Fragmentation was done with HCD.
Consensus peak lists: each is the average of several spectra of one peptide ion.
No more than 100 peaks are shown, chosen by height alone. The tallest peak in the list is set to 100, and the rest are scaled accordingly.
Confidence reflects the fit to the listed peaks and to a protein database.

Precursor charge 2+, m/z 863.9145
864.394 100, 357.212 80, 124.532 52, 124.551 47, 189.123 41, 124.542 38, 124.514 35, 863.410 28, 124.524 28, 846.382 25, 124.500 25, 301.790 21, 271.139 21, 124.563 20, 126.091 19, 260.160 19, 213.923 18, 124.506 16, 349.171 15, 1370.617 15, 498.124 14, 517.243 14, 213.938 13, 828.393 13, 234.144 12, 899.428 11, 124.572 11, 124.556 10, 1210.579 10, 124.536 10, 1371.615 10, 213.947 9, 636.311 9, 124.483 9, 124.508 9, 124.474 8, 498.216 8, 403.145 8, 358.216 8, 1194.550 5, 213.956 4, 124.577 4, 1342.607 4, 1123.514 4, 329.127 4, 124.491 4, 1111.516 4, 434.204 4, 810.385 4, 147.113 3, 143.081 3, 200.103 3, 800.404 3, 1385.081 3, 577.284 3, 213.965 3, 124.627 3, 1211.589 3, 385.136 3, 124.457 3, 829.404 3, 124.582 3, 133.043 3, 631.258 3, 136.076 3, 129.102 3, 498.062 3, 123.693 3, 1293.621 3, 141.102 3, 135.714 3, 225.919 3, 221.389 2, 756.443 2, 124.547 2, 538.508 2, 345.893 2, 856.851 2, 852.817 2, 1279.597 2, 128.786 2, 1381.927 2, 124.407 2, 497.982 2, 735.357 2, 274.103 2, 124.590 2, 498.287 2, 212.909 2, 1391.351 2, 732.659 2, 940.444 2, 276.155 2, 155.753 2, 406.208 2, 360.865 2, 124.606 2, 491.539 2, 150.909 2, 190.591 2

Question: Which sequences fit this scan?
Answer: AAQYVASHPGEVC(cam)PAK(ac) - 99%

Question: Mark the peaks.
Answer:
ion	m/z
y1	189.123
y2	260.160
y3	357.212
y4	517.243
y8	899.428
y10	1123.514
y11	1194.550
y12	1293.621
b2	143.081
b3	271.139
b4	434.204
b8	828.393
b11	1111.516
b12	1210.579
b13	1370.617
b8-H2O	810.385
a4	406.208
a8	800.404
a13	1342.607
int. C(cam)PA	329.127
immonium K(ac)-NH3	126.091
immonium C(cam)	133.043
immonium Y	136.076
y3 isotope	358.216
b8 isotope	829.404
b12 isotope	1211.589
b13 isotope	1371.615

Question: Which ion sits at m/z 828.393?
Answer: m/z 828.393 corresponds to b8, i.e. the first 8 residues (AAQYVASH), charge 1+.

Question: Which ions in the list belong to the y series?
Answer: y1, y2, y3, y4, y8, y10, y11 and y12.

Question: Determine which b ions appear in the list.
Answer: b2, b3, b4, b8, b11, b12 and b13.